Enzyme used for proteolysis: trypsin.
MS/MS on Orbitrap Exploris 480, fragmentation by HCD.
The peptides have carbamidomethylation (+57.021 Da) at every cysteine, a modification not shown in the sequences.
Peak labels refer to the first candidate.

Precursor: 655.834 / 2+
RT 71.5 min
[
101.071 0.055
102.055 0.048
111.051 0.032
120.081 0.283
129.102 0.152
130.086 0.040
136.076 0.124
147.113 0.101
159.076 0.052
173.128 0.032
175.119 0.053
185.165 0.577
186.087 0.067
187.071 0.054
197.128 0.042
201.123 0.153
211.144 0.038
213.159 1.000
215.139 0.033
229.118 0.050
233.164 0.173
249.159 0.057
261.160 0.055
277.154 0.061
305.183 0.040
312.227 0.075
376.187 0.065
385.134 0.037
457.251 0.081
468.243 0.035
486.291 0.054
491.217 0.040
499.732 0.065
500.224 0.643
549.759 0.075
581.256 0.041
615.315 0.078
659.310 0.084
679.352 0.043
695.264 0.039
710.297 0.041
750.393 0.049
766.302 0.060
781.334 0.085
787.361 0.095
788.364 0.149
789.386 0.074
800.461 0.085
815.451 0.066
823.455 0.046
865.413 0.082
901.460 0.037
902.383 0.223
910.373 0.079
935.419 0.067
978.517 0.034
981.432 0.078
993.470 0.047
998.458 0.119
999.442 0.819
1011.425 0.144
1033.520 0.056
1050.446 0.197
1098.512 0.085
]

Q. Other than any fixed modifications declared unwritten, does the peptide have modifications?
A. Yes. The peptide carries the following: deamidation on N5.

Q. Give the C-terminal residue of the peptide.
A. Residue: lysine (K).

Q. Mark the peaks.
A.
147.113  y1
305.183  y3
468.243  y4
615.315  y5
787.361  y7
902.383  y8
999.442  y9
500.224  y9++
1098.512  y10
549.759  y10++
213.159  b2
312.227  b3
129.102  y1-H2O
130.086  y1-NH3
981.432  y9-H2O
491.217  y9-H2O++
185.165  a2
159.076  internal AS
197.128  internal VP
385.134  internal PN(deam)GD
695.264  internal PN(deam)GDFY
120.081  imm. F
136.076  imm. Y

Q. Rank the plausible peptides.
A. VIVPN(deam)GDFYASK
Confidence in the match: 0.99

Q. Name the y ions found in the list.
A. y1, y3, y4, y5, y7, y8, y9 and y10.

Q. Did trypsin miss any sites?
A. Zero.

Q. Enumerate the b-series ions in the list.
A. b2 and b3.